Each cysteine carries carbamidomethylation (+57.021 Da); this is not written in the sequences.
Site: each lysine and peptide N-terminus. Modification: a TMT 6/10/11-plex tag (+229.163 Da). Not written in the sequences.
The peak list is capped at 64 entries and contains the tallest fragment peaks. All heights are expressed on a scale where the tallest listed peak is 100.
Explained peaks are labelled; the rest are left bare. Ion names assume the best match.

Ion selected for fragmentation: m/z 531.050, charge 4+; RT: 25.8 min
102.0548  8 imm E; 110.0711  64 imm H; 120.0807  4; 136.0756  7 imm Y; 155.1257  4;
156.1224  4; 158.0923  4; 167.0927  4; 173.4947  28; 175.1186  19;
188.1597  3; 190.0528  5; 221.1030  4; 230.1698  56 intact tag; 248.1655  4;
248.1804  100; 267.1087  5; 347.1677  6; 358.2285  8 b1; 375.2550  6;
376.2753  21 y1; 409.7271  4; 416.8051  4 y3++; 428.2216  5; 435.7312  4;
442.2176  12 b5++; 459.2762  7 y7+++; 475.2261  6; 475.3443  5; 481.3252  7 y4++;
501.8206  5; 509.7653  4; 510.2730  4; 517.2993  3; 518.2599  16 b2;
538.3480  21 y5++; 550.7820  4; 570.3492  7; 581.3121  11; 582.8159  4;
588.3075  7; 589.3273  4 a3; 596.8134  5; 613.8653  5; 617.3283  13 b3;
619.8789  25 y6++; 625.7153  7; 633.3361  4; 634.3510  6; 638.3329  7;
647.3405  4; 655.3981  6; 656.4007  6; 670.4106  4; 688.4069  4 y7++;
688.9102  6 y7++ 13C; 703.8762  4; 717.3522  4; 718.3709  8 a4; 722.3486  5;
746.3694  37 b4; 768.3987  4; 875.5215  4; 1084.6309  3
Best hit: QCVEHYNEVKK
How sure: high, 98%
Modified residues: only the fixed ones
Elemental formula: C85[13C]12H156N21[15N]3O26S
Monoisotopic mass: 2120.1657 Da
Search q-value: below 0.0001
Precursor neutral mass: 2120.171 Da
Order not shown by the fragments: V9-K10
Probably mixed in: QHRPGQQMTLEIQGDR (4+), giving y1 175.12, y3 347.17, y4 475.23, y5 588.31, y6 717.35

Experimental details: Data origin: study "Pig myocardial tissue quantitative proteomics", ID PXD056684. Sample source (organism): Sus scrofa domesticus. Sample conditions: strain: Large White; material: myocardial tissue. The protein sample was treated with trypsin for digestion. MS2 spectra: HCD, acquired on Orbitrap Fusion.